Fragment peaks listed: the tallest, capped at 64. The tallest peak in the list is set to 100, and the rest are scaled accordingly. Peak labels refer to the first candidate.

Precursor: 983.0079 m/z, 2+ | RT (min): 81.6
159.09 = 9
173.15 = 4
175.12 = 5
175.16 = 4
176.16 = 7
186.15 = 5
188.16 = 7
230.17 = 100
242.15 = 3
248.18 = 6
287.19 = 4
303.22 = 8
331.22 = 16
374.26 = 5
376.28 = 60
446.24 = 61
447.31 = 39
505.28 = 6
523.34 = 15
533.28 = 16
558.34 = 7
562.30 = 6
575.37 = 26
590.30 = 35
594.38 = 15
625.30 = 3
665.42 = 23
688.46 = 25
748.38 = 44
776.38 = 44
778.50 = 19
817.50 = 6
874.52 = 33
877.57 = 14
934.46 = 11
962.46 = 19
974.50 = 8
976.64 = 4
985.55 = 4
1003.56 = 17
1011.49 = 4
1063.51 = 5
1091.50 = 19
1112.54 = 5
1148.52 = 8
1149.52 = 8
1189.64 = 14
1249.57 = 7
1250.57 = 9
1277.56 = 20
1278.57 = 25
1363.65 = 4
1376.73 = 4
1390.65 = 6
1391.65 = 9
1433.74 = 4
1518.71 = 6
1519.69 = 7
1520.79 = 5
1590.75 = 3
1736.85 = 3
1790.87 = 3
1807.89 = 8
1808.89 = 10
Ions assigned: y1 +K(+229.16) (376.28); y2 +A (447.31); y3 +Q (575.37); y4 +L (688.46); y5 +E (817.50); y6 +G (874.52); y7 +E (1003.56); y8 +W (1189.64); b1 +(+229.16)-T (331.22); b2 +D (446.24); b3 +S (533.28); b4 +G (590.30); b5 +W (776.38); b6 +W (962.46); b7 +E (1091.50); b8 +G (1148.52); b9 +E (1277.56); b10 +L (1390.65); b11 +Q (1518.71); y3-NH3 (558.34); y7-H2O (985.55); a1 (303.22); a3 (505.28); a4 (562.30); a5 (748.38); a6 (934.46); a7 (1063.51); a9 (1249.57); precursor-NH3(2+) (974.50); int. LQ (242.15); immonium W (159.09); intact tag (230.17); b8 iso1 (1149.52); a9 iso1 (1250.57); b9 iso1 (1278.57); b10 iso1 (1391.65)
Shortlist:
  (+229.16)-TDSGWWEGELQAK(+229.16)	99%
Bond coverage: 12 of 12
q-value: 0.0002
Precursor neutral mass: 1964.001 Da
Order not fixed by the main ion series: none

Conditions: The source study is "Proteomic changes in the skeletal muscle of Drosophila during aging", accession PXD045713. The material is from Drosophila melanogaster. Sample conditions: run type: fraction series; strain: w1118; material: thorax (skeletal muscle), male; mixed conditions: age 1 week and 8 weeks; fraction: 14. The proteins had been digested by trypsin. Acquisition: HCD on Orbitrap Fusion.